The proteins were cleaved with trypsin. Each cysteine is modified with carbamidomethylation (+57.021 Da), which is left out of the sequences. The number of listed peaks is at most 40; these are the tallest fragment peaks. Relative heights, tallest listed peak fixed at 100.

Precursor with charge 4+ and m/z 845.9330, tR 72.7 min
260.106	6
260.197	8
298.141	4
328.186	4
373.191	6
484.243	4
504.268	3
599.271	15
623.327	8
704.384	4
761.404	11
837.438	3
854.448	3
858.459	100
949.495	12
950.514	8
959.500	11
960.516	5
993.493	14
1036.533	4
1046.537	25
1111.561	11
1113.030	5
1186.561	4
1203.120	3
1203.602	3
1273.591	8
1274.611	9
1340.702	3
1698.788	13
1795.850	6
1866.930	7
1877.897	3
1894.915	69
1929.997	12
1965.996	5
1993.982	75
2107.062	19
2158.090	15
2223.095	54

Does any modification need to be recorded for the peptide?
Yes. Reportable: oxidation on M9.

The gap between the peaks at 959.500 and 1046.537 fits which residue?
The spacing comes out at 87.037. That corresponds to serine (S), residue mass 87.032.

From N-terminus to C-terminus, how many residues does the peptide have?
31 amino acid residues.

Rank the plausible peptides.
VCIIHSLSM[Oxidation]ESPGRDPVVIDLSTPGSLEDLK (confident, 99%)

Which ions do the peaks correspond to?
260.11,b2
260.20,y2
328.19,int(VID)
373.19,b3
484.24,int(PGSLE)
504.27,y4
599.27,int(PGSLED)
623.33,b5
704.38,y6
761.40,y7
858.46,y8
959.50,y9
1046.54,y10
1111.56,b20^2
1186.56,b10
1273.59,b11
1698.79,b15
1795.85,b16
1866.93,a17
1877.90,b17-NH3
1894.92,b17
1930.00,b18-CH4SO
1966.00,a18
1993.98,b18
2107.06,b19
2158.09,b20-CH4SO

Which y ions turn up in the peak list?
y2, y4, y6, y7, y8, y9 and y10.

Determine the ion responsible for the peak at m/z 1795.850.
Ion: b16. m/z: 1795.850. Corresponds to the first 16 residues (VCIIHSLSMESPGRDP), charge 1+.